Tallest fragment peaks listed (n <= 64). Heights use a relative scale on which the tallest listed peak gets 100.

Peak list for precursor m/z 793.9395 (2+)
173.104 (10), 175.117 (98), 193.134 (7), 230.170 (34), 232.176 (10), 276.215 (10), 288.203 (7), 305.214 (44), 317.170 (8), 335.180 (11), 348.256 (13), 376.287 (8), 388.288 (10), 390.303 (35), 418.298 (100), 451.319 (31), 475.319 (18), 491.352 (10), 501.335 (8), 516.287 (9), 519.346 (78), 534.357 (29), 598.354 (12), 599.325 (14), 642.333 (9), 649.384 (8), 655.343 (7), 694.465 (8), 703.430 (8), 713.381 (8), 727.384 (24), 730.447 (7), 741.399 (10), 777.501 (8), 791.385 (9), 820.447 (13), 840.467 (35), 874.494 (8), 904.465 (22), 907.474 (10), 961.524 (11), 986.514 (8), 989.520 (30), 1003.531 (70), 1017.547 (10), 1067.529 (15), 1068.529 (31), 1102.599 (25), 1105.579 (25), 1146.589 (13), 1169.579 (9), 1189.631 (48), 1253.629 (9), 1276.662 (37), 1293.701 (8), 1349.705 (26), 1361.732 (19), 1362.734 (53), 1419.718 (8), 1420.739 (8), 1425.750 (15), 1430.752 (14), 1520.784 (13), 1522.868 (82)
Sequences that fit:
1. (tmtpro)-LTPSGNDM(ox)K(tmtpro) (99%)
Mods: a TMTpro tag on the N-terminus, oxidation on M8 and a TMTpro tag on K9
Precursor mass error: +0.9 ppm
Cleavages seen: 6 of 8
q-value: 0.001
Protein: Intermembrane lipid transfer protein VPS13A (Vps13a, Q5H8C4)
Protein positions: 2597-2605
Peaks accounted for:
| m/z | ion |
|---|---|
| 305.214 | intact tag |
| 390.303 | a1 |
| 418.298 | b1 |
| 451.319 | y1 |
| 491.352 | a2 |
| 501.335 | b2-H2O |
| 519.346 | b2 |
| 534.357 | y2-CH4SO |
| 598.354 | y2 |
| 649.384 | y3-CH4SO |
| 703.430 | b4 |
| 713.381 | y3 |
| 820.447 | y5-CH4SO |
| 874.494 | b6 |
| 907.474 | y6-CH4SO |
| 961.524 | a7 |
| 989.520 | b7 |
| 1068.529 | y7 |
| 1105.579 | y8-CH4SO |
| 1169.579 | y8 |

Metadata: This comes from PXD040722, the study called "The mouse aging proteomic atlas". This one is from Mus musculus. Proteomic atlas of aging across eight mouse tissues (aorta, brain, heart, kidney, liver, lung, gastrocnemius muscle, abdominal skin) from male mice aged 6, 15, 24 and 30 months, with 4 biological replicates per age. Whole-tissue lysates and, for five tissues, a low-soluble protein-enriched fraction were analysed with TMT16plex labelling, so each multiplexed run combines all ages. Experimental condition: strain: C57BL/6J; genotype: wild type; mixed in run: ages 6, 15, 24 and 30 months. Cleavage enzyme: trypsin. MS used: Orbitrap Fusion Lumos.